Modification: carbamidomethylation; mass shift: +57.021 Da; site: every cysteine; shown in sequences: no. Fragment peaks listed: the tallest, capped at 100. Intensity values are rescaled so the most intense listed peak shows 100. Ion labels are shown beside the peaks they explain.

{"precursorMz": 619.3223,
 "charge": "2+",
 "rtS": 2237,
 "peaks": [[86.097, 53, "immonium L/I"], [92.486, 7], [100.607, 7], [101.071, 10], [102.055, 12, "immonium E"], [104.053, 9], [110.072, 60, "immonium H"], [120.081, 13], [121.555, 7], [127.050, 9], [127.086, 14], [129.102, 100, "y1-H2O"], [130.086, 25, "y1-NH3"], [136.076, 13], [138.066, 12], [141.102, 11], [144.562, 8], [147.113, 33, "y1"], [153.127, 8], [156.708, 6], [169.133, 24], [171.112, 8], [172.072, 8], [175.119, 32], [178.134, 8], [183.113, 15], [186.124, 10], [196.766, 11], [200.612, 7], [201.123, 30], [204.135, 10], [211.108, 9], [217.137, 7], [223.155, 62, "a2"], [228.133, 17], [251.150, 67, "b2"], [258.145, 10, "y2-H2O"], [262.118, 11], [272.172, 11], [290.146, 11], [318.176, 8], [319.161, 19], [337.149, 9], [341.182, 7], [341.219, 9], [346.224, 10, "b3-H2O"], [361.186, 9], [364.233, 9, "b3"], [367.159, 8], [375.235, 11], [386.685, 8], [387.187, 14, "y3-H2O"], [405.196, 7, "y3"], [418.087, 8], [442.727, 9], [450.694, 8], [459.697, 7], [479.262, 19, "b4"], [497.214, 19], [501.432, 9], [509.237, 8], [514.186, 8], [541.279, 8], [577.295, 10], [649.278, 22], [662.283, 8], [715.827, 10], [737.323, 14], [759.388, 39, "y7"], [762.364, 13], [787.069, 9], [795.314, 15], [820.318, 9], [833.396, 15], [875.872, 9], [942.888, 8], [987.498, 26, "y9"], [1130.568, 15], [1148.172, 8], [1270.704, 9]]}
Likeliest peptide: HLIDPASVEEK (confidence 0.98)
Modifications: none | Explained intensity: 44% | Neutral mass: 1236.630 Da | Order taken from the database: H1-L2, P5-V8

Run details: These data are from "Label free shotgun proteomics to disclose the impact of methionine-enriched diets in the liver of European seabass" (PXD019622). Sample from Dicentrarchus labrax. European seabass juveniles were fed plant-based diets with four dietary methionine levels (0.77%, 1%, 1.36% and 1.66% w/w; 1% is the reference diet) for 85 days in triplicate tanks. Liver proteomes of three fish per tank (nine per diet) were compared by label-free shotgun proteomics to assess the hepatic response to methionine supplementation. Sample conditions: material: liver; time: 85 days of feeding. The peptides result from digestion with trypsin. MS used: Q Exactive.